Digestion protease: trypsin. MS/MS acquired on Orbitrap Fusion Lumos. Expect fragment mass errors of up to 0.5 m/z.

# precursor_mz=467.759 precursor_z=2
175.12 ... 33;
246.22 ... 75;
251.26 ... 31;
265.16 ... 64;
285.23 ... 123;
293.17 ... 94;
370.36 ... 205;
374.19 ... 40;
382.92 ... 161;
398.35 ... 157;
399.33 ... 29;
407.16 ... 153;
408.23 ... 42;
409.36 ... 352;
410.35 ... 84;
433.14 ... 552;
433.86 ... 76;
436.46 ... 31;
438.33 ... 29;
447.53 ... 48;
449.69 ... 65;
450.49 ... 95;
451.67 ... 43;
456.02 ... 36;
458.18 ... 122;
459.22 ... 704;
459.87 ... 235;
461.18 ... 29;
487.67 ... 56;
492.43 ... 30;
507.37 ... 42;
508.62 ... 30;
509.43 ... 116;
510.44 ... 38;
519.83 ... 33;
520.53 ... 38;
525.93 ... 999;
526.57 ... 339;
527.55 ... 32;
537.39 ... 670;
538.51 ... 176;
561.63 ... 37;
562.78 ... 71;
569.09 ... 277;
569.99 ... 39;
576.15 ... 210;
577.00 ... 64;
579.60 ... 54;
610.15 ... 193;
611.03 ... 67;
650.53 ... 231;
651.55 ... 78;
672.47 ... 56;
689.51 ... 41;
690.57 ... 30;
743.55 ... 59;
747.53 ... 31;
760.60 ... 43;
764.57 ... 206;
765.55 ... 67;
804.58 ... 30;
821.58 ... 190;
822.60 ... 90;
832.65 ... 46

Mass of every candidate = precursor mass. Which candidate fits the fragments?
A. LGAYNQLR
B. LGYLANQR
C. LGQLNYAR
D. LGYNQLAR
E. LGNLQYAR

E. Compare the matched b and y ions: 6 for A, 6 for B, 9 for C, 9 for D and 13 for E.

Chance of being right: 99%
Fragment matches: {"246.22": "y2", "285.23": "b3", "370.36": "a4", "382.92": "y6^2+", "398.35": "b4", "399.33": "b4 isotope", "409.36": "y3", "410.35": "y3 isotope", "459.22": "precursor-18^2+", "509.43": "b5-17", "510.44": "b5-17 isotope", "526.57": "b5", "527.55": "b5 isotope", "537.39": "y4", "538.51": "y4 isotope", "650.53": "y5", "651.55": "y5 isotope", "672.47": "b6-17", "689.51": "b6", "743.55": "b7-17", "747.53": "y6-17", "760.60": "b7", "764.57": "y6", "765.55": "y6 isotope", "804.58": "y7-17", "821.58": "y7", "822.60": "y7 isotope"}